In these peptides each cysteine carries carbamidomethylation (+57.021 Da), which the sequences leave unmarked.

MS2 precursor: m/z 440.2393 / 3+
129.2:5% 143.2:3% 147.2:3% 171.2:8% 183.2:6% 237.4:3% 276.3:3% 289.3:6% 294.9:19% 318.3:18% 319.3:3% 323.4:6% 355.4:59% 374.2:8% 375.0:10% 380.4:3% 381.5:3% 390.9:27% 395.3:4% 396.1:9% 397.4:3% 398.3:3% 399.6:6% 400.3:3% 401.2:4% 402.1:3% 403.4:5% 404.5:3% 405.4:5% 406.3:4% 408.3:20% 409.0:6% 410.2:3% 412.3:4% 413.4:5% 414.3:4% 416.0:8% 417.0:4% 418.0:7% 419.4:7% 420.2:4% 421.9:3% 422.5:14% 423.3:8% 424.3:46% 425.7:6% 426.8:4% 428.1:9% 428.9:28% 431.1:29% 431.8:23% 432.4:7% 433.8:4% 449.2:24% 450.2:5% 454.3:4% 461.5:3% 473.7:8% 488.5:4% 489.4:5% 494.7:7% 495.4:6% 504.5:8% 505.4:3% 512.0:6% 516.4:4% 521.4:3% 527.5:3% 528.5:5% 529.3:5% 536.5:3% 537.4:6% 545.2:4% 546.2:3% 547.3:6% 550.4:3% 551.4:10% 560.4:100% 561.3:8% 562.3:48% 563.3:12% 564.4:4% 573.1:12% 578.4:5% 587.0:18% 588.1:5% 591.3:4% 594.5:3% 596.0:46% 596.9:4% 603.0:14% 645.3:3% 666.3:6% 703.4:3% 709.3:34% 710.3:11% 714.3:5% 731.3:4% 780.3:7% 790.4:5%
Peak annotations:
y1 +K	147.2
y5(2+)	294.9
y6 +D	703.4
y7 +S	790.4
y7(2+)	396.1
y10(2+) +PTM	560.4
y11(2+) +A	596.0
b5	529.3
b7 +SD	731.3
y10-18(2+)	551.4
b11(2+) or y11-18(2+)	587.0
Proposed peptides:
1) KAPTMSDDKVVK (prob. 99%)
Chemical formula: C56H99N15O19S | Error: -0.1 ppm | Matched intensity: 22% | Observed mass: 1317.696 Da

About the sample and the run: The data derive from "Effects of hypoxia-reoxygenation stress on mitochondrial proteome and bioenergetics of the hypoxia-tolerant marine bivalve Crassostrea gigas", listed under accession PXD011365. The origin of the sample is Magallana gigas. Conditions of this sample: material: gill mitochondria; extract: phosphoprotein-enriched mitochondrial proteins. The proteins underwent trypsin digestion. Expect fragment mass errors of up to 0.5 m/z.